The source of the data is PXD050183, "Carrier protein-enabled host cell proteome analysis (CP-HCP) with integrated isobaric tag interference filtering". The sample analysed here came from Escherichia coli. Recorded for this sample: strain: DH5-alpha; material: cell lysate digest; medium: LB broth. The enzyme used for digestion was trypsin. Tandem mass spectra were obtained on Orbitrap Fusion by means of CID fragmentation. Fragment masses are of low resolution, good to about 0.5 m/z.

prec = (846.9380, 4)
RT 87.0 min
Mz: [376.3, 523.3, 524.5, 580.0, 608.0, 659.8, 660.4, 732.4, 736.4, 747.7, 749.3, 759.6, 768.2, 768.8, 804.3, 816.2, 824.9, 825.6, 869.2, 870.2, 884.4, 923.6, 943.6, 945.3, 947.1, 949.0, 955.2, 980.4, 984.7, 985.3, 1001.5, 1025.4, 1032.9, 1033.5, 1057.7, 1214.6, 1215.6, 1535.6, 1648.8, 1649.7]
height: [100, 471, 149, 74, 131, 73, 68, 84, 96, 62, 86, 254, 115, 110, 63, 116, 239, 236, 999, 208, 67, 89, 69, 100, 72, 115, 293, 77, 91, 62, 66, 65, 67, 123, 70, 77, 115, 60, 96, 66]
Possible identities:
- YGLETANPVGPDGTYLPGTYPTLDGVNVFK[TMT6plex] [high]
Chemical formula: C153[13C]4H235N34[15N]O48 | Monoisotopic mass: 3383.7128 Da | Precursor error: +3.0 ppm | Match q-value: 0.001 | Source protein: Isoleucine--tRNA ligase (ileS, Q8XA49) | Residues: 349-378 | Neutral mass: 3383.723 Da | Residues the ladder does not order: Y1-N7, P8-V9, G10-D12, T14-Y15, P17-Y20, P21-V26, N27-V28
Peak annotations: 376.3 is y1; 523.3 is y2; 608.0 is b12 2+; 659.8 is y10 2+; 732.4 is b7-NH3 or y11-H2O 2+; 736.4 is y4; 749.3 is b7; 759.6 is b15-H2O 2+; 768.2 is b15 2+; 824.9 is b16 2+; 869.2 is y14 2+; 943.6 is b19-H2O 2+; 945.3 is b9; 1057.7 is y17 2+; 1214.6 is b12; 1535.6 is b15; 1648.8 is b16; 1649.7 is b16 isotope